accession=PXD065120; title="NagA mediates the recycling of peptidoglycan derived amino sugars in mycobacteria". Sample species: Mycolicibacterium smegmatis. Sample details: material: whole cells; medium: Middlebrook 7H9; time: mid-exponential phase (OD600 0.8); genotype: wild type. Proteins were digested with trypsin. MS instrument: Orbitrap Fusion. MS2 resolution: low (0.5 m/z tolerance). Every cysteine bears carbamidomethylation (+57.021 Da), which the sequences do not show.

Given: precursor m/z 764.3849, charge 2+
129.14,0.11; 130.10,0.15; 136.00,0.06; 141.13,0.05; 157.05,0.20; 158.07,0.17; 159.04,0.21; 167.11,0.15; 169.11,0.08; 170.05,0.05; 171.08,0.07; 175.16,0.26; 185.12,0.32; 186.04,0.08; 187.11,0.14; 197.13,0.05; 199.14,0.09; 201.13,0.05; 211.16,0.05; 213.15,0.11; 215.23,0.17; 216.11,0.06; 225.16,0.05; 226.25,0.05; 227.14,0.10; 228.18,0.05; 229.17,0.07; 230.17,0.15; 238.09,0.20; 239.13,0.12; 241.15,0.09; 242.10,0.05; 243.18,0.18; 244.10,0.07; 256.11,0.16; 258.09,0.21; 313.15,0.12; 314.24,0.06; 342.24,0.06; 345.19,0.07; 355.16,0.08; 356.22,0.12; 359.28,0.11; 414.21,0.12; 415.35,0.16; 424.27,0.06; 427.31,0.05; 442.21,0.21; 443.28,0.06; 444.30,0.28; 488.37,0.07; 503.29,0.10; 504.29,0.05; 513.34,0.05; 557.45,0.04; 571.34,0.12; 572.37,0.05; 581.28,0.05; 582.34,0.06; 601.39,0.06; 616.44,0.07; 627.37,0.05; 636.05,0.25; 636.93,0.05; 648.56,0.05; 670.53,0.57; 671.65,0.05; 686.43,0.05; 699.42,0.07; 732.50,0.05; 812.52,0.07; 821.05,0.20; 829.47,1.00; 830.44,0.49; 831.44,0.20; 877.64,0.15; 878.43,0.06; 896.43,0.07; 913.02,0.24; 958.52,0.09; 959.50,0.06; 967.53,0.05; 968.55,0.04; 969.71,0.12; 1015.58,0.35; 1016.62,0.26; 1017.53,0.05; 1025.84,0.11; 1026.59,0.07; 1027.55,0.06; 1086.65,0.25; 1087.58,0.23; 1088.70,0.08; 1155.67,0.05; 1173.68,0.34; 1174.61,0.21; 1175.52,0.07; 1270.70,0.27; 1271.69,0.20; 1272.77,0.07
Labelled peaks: 175.16 [y1] | 359.28 [y3] | 488.37 [y4] | 601.39 [y5] | 732.50 [y6] | 829.47 [y7] | 415.35 [y7++] | 958.52 [y8] | 1015.58 [y9] | 1086.65 [y10] | 1173.68 [y11] | 1270.70 [y12] | 636.05 [y12++] | 258.09 [b2] | 355.16 [b3] | 442.21 [b4] | 513.34 [b5] | 699.42 [b7] | 157.05 [y1-H2O] | 342.24 [y3-NH3] | 812.52 [y7-NH3] | 1155.67 [y11-H2O] | 241.15 [b2-NH3] | 424.27 [b4-H2O] | 230.17 [a2] | 414.21 [a4] | 443.28 [b4 isotope] | 830.44 [y7 isotope] | 959.50 [y8 isotope] | 1016.62 [y9 isotope] | 1174.61 [y11 isotope] | 1271.69 [y12 isotope]
Suggested sequence: WAPSAGEPMLEALR
Certainty: very high
Other contenders: none
PTMs: none; Elemental formula: C68H106N18O20S; Error: +0.1 ppm; Intensity explained: 45%; Bond coverage: 11 of 13; Species: Mycolicibacterium smegmatis; Neutral mass: 1526.755 Da